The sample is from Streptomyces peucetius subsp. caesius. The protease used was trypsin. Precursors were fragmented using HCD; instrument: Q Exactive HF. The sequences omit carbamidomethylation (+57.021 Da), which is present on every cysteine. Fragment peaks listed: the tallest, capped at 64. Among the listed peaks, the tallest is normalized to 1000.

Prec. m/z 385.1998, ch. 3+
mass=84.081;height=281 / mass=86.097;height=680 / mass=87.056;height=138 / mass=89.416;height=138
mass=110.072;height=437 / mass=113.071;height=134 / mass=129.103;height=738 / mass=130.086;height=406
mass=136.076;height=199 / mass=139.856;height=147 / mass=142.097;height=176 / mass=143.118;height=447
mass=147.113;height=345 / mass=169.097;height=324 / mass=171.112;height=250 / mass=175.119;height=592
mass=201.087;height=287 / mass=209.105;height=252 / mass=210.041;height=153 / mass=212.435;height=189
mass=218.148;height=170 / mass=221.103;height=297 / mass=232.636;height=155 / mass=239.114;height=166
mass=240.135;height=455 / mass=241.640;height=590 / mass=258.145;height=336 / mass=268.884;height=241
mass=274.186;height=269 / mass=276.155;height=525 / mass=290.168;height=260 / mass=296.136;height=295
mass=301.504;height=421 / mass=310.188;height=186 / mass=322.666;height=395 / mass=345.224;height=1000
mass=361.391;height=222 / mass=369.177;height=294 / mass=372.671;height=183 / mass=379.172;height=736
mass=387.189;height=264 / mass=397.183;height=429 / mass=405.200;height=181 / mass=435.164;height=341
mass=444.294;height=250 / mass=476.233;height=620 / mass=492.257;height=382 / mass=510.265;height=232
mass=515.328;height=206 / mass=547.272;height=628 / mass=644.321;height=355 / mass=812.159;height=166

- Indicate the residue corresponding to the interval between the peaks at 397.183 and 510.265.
  The residue matching the gap of 113.082 is leucine or isoleucine (L/I), residue mass 113.084.

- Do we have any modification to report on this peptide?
  No modification to report.

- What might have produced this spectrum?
  SAHTIPAAEEK
Match confidence: 99%
Other candidates: -

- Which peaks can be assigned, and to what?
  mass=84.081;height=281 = imm K-NH3 / mass=86.097;height=680 = imm L/I / mass=87.056;height=138 = unknown / mass=89.416;height=138 = unknown
mass=110.072;height=437 = imm H / mass=113.071;height=134 = unknown / mass=129.103;height=738 = y1-H2O / mass=130.086;height=406 = y1-NH3
mass=136.076;height=199 = unknown / mass=139.856;height=147 = unknown / mass=142.097;height=176 = unknown / mass=143.118;height=447 = unknown
mass=147.113;height=345 = y1 / mass=169.097;height=324 = internal PA / mass=171.112;height=250 = unknown / mass=175.119;height=592 = unknown
mass=201.087;height=287 = internal AE / mass=209.105;height=252 = internal AH / mass=210.041;height=153 = unknown / mass=212.435;height=189 = unknown
mass=218.148;height=170 = unknown / mass=221.103;height=297 = internal HT-H2O / mass=232.636;height=155 = unknown / mass=239.114;height=166 = internal HT
mass=240.135;height=455 = internal PAA / mass=241.640;height=590 = unknown / mass=258.145;height=336 = y2-H2O / mass=268.884;height=241 = unknown
mass=274.186;height=269 = unknown / mass=276.155;height=525 = y2 / mass=290.168;height=260 = unknown / mass=296.136;height=295 = b3
mass=301.504;height=421 = unknown / mass=310.188;height=186 = unknown / mass=322.666;height=395 = y6++ / mass=345.224;height=1000 = unknown
mass=361.391;height=222 = unknown / mass=369.177;height=294 = internal PAAE / mass=372.671;height=183 = unknown / mass=379.172;height=736 = b4-H2O
mass=387.189;height=264 = y3-H2O / mass=397.183;height=429 = b4 / mass=405.200;height=181 = y3 / mass=435.164;height=341 = unknown
mass=444.294;height=250 = unknown / mass=476.233;height=620 = y4 / mass=492.257;height=382 = b5-H2O / mass=510.265;height=232 = b5
mass=515.328;height=206 = unknown / mass=547.272;height=628 = y5 / mass=644.321;height=355 = y6 / mass=812.159;height=166 = unknown